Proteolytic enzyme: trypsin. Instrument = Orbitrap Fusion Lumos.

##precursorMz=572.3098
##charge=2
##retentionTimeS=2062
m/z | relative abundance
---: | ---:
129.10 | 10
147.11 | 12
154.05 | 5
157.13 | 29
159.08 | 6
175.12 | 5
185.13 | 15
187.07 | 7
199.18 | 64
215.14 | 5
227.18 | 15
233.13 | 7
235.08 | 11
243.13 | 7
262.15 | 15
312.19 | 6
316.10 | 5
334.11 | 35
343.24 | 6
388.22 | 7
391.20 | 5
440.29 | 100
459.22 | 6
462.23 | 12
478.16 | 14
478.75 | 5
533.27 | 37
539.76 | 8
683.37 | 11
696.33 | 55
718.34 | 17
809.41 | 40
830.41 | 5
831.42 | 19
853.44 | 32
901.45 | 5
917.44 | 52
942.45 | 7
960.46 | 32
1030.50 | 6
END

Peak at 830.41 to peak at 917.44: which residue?
The residue matching the gap of 87.03 is serine (S), residue mass 87.03.

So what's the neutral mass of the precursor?
1142.605 Da, found by subtracting 1.00728 from the m/z and multiplying the difference by 2.

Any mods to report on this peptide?
Yes, this peptide has oxidation on M4.

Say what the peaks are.
  147.11 y1 +K
  343.24 y3 +PV
  440.29 y4 +P
  683.37 y6 +QD
  830.41 y7 +M(+15.99)
  917.44 y8 +S
  459.22 y8^2+
  1030.50 y9 +I
  227.18 b2 +LI
  129.10 y1-H2O
  853.44 y8-CH4SO
  199.18 a2
  478.16 internal-SM(+15.99)QD

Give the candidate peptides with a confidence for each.
LISM(+15.99)QDPPVK
P(correct): 99%